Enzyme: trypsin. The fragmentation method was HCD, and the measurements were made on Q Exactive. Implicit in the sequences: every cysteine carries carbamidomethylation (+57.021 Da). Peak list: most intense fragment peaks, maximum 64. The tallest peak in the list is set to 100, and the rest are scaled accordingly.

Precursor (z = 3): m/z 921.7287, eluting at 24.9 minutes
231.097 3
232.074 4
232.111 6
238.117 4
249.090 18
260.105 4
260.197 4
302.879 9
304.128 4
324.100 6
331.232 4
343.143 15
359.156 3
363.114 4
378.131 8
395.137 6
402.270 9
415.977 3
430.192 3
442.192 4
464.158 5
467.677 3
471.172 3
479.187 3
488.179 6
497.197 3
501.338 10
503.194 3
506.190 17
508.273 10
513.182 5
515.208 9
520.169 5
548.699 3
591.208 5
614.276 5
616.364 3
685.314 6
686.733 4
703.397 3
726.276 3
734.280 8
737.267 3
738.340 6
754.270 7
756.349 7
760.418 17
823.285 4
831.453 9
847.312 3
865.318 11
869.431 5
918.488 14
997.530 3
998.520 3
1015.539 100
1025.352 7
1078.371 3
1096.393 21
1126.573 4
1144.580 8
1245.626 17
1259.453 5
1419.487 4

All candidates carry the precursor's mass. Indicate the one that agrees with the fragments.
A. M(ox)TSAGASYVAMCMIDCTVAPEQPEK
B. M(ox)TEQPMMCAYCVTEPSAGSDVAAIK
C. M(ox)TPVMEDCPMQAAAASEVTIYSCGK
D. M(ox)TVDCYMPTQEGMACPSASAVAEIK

Answer: B, M(ox)TEQPMMCAYCVTEPSAGSDVAAIK.

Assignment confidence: 0.99
What each peak is:
260.20,y2
331.23,y3
402.27,y4
501.34,y5
616.36,y6
703.40,y7
760.42,y8
831.45,y9
918.49,y10
1015.54,y11
508.27,y11^2
1144.58,y12
1245.63,y13
249.09,b2
378.13,b3
506.19,b4
734.28,b6
865.32,b7
1025.35,b8
1096.39,b9
1259.45,b10
1419.49,b11
997.53,y11-H2O
998.52,y11-NH3
1126.57,y12-H2O
442.19,b4-CH4SO
488.18,b4-H2O
847.31,b7-H2O
1078.37,b9-H2O
231.10,int(TE)
232.07,int(CA)
232.11,int(CV-CO)
260.11,int(CV)
324.10,int(YC)
359.16,int(TEQ)
363.11,int(MCA)
395.14,int(CAY)
515.21,int(PSAGSD)
520.17,int(PMMC)
591.21,int(PMMCA)
754.27,int(PMMCAY)